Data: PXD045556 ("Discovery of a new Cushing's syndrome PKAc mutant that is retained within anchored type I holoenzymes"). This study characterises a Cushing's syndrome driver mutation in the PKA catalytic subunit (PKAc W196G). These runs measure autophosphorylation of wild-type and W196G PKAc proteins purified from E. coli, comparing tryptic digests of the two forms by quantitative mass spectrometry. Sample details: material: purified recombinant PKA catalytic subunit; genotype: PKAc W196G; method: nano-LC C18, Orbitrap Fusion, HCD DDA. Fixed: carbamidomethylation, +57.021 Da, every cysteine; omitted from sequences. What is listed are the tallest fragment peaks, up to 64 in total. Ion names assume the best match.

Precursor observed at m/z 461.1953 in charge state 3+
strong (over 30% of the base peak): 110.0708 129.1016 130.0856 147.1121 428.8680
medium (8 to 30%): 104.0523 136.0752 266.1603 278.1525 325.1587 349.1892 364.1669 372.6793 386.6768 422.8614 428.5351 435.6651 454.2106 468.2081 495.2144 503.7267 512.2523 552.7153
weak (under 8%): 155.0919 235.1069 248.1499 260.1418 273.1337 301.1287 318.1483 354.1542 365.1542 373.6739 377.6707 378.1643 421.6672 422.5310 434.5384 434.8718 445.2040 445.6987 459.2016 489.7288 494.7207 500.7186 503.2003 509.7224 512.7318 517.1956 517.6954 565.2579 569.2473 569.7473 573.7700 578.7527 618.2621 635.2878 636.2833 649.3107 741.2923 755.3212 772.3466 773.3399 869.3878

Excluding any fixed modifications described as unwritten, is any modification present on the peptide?
Yes, it has phosphorylation on S4.

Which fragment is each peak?
- 147.1121: y1 +K
- 278.1525: y2 +M
- 349.1892: y3 +A
- 512.2523: y4 +Y
- 649.3107: y5 +H
- 325.1587: y5^2+
- 266.1603: b2 +HK
- 435.6651: b7^2+
- 517.1956: b8^2+ +Y
- 552.7153: b9^2+ +A
- 129.1016: y1-18
- 130.0856: y1-17
- 260.1418: y2-18
- 445.2040: y8-98^2+
- 509.7224: y9-98^2+
- 573.7700: y10-98^2+
- 248.1499: b2-18
- 635.2878: b6-98
- 318.1483: b6-98^2+
- 772.3466: b7-98
- 386.6768: b7-98^2+
- 468.2081: b8-98^2+
- 503.7267: b9-98^2+
- 569.2473: b10-98^2+
- 428.5351: prec-98^3+
- 235.1069: internal YA
- 273.1337: internal HY-28
- 301.1287: internal HY
- 503.2003: internal HYAM
- 104.0523: M immonium
- 110.0708: H immonium
- 136.0752: Y immonium
- 428.8680: prec-98^3+ M+1
- 517.6954: b8^2+ M+1
- 569.7473: b10-98^2+ M+1
- 636.2833: b6-98 M+1
- 773.3399: b7-98 M+1

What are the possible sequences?
* HKES[Phospho]GNHYAMK [0.99]

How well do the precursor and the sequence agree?
Since the calculated m/z is 461.1955, the error works out to -0.4 ppm.

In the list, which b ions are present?
b2, b7, b8 and b9.

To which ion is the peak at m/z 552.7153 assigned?
The peak at m/z 552.7153 is assigned to b9^2+, which represents the first 9 residues (HKESGNHYA), charge 2+.